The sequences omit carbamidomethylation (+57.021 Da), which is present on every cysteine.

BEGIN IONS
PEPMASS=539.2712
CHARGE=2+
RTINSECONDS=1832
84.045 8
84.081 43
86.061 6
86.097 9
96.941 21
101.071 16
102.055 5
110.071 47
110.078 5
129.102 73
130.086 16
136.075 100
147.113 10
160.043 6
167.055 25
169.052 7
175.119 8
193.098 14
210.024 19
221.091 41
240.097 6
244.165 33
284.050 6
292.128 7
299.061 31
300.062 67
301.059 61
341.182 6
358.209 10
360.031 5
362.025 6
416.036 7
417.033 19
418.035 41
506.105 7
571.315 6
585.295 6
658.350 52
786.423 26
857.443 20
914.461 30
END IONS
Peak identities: {"84.045": "imm(Q-NH3)", "84.081": "imm(K-NH3)", "101.071": "imm(Q)", "129.102": "y_1-H2O", "130.086": "y_1-NH3", "136.075": "imm(Y)", "147.113": "y_1", "193.098": "a_2", "221.091": "b_2", "244.165": "y_2", "292.128": "b_3", "341.182": "y_3-NH3", "358.209": "y_3", "571.315": "y_5", "658.350": "y_6", "857.443": "y_8", "914.461": "y_9"}
Likeliest peptide: YGAQSNVNPK
Assignment confidence: 0.99
Calculated mass: 1076.5251 Da; Explained intensity: 52%; Backbone bonds with an ion: 8 of 9; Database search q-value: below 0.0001; Taxon: Drosophila melanogaster; Measured neutral mass: 1076.528 Da; Residues the ladder does not order: N6-V7

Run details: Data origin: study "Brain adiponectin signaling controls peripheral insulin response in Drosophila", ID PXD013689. Species of origin: Drosophila melanogaster. Co-immunoprecipitation mass spectrometry was used to find endogenous interactors of the Drosophila adiponectin receptor (AdipoR). Myc-tagged AdipoR was pulled down with anti-Myc beads from larvae that express it ubiquitously. Wild-type larvae and larvae expressing an unrelated Myc-tagged seven-pass membrane protein (Smo-myc) served as negative controls, and co-expression with human adiponectin served as a positive control, each in triplicate. Recorded for this sample: material: whole larvae lysate; extract: anti-Myc immunoprecipitation. Enzymatic digestion was performed using trypsin. The instrument in this experiment was Q Exactive.